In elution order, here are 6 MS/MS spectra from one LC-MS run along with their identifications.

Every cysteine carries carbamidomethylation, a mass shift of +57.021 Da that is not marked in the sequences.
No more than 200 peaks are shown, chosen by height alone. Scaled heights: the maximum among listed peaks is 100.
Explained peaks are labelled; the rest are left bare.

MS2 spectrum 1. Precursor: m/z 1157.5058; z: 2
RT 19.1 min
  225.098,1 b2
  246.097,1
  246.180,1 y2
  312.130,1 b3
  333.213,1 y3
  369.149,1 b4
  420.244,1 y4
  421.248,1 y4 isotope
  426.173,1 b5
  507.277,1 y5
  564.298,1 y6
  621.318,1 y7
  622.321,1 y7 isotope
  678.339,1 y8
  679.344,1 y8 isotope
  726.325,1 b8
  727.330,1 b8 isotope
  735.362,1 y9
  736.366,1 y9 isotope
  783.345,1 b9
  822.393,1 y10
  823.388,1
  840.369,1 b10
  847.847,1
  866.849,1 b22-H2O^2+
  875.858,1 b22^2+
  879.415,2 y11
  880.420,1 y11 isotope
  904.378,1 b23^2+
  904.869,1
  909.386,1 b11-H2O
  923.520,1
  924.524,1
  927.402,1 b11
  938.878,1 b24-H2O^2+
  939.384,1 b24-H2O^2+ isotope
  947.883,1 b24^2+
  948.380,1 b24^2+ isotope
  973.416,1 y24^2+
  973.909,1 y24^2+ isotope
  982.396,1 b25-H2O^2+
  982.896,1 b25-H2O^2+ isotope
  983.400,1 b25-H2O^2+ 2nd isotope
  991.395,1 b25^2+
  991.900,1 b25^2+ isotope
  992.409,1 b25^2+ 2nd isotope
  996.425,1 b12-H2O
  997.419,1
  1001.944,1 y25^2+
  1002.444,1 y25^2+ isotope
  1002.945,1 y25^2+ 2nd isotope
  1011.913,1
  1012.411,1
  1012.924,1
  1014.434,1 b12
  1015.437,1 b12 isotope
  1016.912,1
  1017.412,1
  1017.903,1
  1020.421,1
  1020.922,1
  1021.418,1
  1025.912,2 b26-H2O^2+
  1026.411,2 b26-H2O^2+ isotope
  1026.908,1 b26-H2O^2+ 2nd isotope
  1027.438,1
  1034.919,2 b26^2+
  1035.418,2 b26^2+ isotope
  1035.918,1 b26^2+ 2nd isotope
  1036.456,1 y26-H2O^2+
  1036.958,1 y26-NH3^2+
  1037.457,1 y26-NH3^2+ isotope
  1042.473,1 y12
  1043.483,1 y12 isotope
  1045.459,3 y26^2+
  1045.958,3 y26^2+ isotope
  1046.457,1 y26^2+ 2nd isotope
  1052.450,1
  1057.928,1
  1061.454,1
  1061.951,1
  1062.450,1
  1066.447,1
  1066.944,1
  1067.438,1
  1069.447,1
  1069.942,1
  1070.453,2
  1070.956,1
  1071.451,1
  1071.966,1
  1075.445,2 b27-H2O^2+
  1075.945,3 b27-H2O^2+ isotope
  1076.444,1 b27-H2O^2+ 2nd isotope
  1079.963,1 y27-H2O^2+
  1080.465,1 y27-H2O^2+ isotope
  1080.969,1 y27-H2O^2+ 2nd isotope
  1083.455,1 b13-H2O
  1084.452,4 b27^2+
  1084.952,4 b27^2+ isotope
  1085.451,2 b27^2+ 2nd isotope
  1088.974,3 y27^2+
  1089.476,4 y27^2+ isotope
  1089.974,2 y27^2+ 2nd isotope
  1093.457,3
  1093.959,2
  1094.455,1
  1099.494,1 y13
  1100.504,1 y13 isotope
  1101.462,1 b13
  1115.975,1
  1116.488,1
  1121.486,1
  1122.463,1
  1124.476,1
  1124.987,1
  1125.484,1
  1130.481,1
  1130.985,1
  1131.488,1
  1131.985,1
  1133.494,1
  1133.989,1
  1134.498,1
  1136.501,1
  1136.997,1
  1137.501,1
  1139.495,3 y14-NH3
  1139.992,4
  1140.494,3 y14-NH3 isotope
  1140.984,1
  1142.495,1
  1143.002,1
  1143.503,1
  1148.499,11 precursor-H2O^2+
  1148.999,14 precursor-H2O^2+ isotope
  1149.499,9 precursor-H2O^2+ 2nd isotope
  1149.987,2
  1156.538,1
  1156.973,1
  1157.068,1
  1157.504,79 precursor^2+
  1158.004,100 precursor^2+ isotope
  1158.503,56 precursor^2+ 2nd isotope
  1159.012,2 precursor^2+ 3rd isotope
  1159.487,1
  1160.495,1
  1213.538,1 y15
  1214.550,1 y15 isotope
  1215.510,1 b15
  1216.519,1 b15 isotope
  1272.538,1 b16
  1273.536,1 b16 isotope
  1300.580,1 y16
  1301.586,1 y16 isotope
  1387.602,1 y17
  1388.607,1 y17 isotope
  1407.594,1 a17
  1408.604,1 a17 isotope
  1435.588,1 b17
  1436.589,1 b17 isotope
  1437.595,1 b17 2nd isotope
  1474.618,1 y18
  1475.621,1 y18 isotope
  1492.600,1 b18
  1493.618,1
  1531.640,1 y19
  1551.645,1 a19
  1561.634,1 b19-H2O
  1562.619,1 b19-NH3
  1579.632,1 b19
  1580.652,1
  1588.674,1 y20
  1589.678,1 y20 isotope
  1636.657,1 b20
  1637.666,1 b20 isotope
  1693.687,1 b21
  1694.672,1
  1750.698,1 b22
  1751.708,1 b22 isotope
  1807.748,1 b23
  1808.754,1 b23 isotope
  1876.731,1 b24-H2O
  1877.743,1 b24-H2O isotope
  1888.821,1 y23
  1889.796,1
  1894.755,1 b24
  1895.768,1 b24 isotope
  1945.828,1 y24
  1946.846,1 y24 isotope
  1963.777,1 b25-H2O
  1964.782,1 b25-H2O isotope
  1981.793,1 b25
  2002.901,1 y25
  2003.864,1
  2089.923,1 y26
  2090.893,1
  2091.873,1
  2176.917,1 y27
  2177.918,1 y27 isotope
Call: HSSGGGSRGGSSSGGGYGSGGGGSSSVK (confidence 0.99)
Mods: none | Error: +0.2 ppm | Protein: Keratin, type II cytoskeletal 2 epidermal (KRT2, P35908) | Order not fixed by the main ion series: G6-R8

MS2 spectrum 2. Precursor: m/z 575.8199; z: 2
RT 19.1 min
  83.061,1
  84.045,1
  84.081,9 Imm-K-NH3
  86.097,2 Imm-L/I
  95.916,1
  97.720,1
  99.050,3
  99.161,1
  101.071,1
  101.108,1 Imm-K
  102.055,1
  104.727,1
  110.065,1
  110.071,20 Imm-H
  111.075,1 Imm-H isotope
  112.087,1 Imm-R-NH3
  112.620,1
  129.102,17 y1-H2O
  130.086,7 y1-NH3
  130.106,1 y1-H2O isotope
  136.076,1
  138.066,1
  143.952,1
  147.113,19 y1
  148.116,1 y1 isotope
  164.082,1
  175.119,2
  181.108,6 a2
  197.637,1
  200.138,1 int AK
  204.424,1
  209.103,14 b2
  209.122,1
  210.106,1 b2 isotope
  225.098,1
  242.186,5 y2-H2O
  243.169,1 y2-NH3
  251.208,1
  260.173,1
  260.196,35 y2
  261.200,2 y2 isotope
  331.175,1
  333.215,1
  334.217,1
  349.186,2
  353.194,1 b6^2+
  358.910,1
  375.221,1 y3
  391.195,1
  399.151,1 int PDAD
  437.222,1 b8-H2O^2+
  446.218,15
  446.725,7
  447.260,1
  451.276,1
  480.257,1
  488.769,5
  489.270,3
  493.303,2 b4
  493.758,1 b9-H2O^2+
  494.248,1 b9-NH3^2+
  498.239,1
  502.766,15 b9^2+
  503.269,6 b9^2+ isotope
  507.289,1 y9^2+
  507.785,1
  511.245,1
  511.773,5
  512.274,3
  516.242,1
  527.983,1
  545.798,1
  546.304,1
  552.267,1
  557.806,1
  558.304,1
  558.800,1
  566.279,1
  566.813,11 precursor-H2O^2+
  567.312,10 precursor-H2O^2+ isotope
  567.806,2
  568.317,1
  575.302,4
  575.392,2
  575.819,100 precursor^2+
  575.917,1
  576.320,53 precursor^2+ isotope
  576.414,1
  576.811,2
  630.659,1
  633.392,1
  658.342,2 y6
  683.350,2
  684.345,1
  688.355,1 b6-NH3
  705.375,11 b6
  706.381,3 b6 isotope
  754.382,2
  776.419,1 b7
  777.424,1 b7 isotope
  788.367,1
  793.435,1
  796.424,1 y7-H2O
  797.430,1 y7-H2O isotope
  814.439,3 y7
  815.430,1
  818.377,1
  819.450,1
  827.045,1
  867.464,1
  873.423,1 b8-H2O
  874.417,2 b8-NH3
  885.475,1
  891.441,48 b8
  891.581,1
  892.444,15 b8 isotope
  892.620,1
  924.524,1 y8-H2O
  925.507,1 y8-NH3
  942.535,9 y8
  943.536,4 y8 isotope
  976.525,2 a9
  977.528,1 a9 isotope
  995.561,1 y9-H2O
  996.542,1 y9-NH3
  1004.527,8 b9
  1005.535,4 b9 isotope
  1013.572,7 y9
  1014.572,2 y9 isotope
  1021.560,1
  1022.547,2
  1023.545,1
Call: HAKRPDADLK (confidence 0.99)
Mods: none | Error: -0.2 ppm | Protein: Calnexin (CANX, P27824) | Order not fixed by the main ion series: P5-D6

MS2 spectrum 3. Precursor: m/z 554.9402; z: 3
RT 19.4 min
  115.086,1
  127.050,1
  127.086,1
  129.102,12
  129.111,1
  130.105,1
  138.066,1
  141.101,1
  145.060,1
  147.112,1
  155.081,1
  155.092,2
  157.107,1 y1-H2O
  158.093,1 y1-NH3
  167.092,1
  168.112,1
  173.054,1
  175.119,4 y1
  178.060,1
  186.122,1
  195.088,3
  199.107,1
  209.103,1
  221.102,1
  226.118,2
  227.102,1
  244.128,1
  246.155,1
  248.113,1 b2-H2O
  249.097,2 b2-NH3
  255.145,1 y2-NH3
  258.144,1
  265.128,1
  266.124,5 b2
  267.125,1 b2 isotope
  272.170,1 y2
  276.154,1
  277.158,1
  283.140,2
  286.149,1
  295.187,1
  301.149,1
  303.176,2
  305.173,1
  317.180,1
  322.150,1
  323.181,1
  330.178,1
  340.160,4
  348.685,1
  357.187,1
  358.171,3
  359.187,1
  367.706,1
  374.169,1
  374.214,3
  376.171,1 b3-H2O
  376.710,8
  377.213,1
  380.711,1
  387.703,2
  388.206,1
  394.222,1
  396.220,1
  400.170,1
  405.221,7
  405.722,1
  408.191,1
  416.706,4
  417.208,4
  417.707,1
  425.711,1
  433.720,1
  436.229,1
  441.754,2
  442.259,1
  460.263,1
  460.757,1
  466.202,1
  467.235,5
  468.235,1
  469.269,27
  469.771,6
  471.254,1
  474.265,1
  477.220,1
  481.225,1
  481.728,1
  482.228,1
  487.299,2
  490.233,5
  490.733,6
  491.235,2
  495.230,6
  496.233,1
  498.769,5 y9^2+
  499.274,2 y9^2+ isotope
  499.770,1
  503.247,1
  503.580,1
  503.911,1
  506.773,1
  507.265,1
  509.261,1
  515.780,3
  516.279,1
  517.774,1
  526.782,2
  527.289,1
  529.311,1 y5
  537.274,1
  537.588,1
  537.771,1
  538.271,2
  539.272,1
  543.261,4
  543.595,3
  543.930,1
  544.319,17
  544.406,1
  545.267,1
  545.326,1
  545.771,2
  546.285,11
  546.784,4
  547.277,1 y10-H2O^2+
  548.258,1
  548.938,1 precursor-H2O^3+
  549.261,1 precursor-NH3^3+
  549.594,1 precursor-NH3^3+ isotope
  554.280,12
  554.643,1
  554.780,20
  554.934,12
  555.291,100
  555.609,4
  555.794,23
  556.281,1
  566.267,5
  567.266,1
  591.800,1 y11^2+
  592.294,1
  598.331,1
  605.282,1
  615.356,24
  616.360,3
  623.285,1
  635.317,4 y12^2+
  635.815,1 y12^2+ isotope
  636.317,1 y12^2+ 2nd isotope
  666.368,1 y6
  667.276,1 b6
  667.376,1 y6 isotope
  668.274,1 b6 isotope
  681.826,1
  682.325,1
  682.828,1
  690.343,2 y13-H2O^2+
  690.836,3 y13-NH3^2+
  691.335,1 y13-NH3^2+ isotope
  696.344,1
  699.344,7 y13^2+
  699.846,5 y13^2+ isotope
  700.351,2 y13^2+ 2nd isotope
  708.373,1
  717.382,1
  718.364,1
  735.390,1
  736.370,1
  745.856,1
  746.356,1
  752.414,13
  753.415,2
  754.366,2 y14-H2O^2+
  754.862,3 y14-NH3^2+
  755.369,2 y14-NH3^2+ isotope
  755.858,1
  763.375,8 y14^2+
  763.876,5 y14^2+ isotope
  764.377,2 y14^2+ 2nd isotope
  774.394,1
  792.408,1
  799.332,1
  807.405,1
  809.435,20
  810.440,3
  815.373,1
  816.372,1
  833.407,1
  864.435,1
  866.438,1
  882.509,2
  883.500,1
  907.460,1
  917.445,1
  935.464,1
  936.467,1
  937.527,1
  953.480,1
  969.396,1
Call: HQQSADSSRHSGIPR (confidence 0.99)
Mods: none | Error: +0.3 ppm | Protein: Filaggrin (FLG, P20930) | Order not fixed by the main ion series: A5-D6, S7-R9, S11-I13

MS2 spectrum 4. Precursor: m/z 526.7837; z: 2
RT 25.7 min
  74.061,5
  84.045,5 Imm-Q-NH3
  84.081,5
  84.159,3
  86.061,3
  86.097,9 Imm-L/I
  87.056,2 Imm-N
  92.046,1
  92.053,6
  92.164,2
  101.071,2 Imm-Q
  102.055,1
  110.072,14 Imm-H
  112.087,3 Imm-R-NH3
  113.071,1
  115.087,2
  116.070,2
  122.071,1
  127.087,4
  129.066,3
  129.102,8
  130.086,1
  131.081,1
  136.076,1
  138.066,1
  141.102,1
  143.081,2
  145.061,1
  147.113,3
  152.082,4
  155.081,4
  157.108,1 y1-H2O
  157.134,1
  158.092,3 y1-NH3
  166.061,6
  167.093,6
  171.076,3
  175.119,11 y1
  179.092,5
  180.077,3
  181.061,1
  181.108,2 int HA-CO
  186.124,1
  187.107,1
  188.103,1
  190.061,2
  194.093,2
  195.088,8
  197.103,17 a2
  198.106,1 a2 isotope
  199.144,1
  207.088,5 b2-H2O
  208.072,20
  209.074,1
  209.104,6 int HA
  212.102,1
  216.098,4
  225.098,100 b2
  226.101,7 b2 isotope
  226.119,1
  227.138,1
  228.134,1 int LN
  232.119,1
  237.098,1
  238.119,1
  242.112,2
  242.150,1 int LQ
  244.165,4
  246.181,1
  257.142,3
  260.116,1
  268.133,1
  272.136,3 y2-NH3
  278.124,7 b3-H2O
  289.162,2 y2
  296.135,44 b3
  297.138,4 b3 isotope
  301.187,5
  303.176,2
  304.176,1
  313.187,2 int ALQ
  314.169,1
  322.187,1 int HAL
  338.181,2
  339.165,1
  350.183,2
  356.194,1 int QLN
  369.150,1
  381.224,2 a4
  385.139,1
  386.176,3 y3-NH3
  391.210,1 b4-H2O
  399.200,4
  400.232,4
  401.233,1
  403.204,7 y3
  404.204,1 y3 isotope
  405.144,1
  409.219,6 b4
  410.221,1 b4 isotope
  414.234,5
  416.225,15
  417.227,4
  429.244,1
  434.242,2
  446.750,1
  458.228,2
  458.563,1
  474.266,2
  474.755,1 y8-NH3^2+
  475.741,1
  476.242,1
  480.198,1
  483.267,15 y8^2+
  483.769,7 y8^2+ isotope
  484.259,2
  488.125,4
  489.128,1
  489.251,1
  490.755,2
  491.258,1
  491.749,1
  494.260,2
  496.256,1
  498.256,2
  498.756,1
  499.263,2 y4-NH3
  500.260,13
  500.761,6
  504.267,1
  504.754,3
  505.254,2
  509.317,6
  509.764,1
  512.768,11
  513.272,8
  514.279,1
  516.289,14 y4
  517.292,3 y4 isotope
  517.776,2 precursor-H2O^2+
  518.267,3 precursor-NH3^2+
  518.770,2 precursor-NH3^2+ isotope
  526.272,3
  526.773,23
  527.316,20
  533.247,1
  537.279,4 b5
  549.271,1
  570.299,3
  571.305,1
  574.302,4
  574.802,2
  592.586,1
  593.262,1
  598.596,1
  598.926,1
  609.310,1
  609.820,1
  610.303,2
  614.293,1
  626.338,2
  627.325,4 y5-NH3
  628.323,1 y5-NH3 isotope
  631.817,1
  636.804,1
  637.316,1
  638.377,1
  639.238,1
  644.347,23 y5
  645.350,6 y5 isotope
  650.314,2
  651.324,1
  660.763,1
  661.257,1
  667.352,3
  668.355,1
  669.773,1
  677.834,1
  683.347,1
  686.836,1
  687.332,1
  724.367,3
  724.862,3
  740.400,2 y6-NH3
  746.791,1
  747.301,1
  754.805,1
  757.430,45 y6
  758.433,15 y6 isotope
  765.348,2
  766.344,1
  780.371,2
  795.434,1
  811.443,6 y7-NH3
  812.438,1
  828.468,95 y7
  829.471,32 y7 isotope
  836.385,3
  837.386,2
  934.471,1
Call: SHALQLNNR (confidence 0.99)
Mods: none | Error: +0.5 ppm | Order not fixed by the main ion series: none

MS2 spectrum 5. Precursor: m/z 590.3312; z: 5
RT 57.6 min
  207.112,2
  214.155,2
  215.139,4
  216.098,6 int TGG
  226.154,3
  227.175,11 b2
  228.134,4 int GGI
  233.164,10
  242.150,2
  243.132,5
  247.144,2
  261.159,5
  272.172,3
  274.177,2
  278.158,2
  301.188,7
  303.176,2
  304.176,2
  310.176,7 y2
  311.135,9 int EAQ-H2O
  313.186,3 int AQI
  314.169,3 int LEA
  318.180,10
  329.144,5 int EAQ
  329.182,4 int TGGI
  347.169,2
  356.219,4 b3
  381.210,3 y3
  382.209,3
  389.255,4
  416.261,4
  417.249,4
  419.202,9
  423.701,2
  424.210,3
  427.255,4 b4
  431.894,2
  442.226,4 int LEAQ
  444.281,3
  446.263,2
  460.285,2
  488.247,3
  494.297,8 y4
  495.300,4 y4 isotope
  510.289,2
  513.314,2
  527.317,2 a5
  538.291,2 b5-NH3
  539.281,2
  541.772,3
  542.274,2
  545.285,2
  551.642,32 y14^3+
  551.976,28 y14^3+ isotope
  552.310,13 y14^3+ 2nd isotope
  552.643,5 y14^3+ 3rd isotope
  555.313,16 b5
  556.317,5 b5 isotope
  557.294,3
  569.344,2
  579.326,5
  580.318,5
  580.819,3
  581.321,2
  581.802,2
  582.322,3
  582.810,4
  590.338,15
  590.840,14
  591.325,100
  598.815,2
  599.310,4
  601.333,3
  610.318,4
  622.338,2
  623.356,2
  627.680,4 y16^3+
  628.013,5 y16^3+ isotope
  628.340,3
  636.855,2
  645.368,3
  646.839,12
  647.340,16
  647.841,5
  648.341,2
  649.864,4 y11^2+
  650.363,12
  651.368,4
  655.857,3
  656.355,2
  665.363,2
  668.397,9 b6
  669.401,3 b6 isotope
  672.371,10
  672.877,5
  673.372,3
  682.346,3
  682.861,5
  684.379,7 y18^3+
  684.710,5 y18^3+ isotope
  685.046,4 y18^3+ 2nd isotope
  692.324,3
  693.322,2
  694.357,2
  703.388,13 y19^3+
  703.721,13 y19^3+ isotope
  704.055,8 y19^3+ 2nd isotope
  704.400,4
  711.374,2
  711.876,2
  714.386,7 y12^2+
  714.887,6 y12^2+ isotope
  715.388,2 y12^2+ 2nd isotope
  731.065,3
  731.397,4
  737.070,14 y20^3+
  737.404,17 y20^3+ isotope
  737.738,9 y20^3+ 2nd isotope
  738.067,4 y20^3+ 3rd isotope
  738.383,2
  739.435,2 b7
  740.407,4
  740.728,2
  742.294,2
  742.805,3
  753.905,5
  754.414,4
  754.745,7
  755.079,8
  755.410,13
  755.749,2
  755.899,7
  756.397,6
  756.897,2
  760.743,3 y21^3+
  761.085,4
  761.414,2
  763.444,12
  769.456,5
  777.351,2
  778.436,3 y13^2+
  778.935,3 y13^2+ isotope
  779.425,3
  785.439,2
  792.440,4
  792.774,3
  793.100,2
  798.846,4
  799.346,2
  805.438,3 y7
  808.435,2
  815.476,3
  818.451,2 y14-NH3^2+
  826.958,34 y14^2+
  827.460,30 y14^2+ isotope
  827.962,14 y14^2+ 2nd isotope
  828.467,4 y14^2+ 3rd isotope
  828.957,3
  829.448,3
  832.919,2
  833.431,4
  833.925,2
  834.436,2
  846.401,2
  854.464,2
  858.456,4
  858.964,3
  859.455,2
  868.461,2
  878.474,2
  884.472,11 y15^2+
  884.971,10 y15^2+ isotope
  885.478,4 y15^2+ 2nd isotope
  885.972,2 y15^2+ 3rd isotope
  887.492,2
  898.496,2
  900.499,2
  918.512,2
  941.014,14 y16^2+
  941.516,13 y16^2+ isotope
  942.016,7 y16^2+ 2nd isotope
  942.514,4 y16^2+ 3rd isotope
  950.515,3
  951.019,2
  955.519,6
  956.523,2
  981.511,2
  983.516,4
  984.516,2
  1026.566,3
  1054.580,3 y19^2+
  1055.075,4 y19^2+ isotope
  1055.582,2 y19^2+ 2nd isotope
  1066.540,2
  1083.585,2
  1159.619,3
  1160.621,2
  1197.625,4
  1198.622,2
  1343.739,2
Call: LLEAQIATGGIIDPKESHRLPVDIAYK (confidence 0.99)
Mods: none | Error: +0.6 ppm | Protein: Desmoplakin (DSP, P15924) | Order not fixed by the main ion series: G10-I11, S17-L20, P21-D23, Y26-K27

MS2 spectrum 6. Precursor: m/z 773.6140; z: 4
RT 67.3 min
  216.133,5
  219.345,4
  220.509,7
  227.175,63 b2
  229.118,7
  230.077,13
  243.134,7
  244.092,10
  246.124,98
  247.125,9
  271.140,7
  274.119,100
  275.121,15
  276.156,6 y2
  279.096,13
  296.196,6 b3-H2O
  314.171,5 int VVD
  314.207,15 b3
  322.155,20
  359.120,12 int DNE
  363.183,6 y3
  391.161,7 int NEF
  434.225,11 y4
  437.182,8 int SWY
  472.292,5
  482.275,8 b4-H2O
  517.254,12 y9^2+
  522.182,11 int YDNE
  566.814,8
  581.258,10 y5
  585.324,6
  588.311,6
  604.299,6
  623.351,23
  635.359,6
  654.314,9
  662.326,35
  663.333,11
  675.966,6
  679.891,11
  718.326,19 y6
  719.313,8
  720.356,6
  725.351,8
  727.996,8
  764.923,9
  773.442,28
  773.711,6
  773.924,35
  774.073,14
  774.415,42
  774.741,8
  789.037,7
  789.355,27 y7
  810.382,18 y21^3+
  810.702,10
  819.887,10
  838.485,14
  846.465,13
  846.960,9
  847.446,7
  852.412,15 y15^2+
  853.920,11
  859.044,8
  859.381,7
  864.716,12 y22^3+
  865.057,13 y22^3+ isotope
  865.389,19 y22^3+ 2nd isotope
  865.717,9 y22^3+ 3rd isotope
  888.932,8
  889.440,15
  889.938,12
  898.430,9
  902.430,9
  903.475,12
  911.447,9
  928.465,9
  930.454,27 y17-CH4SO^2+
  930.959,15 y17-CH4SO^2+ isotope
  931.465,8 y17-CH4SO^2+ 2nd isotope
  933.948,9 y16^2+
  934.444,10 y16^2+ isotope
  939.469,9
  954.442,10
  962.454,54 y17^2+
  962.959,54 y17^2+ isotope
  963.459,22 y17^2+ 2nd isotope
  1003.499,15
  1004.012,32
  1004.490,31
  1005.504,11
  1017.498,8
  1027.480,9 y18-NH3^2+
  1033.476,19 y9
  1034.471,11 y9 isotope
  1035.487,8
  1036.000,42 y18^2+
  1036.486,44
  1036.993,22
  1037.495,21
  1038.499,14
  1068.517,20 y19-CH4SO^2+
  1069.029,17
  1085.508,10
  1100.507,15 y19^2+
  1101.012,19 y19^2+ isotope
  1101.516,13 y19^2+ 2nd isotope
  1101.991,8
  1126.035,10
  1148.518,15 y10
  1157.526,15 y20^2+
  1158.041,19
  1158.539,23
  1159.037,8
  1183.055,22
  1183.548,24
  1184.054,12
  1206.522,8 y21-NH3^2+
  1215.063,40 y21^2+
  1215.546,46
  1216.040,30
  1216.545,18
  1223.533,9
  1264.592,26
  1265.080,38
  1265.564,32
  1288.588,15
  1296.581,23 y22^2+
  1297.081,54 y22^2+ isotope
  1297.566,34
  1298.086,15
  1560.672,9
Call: LISWYDNEFGYSNRVVDLMAHM(ox)ASKE (confidence 0.99)
Mods: oxidation on M22 | Error: +1.7 ppm | Protein: Glyceraldehyde-3-phosphate dehydrogenase (GAPDH, P04406) | Order not fixed by the main ion series: S12-V16, L18-M19, K25-E26

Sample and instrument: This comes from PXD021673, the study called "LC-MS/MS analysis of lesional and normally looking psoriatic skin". The sample originates from Homo sapiens. Proteolysis: trypsin. Instrument used: Q Exactive. Fragmentation used: HCD.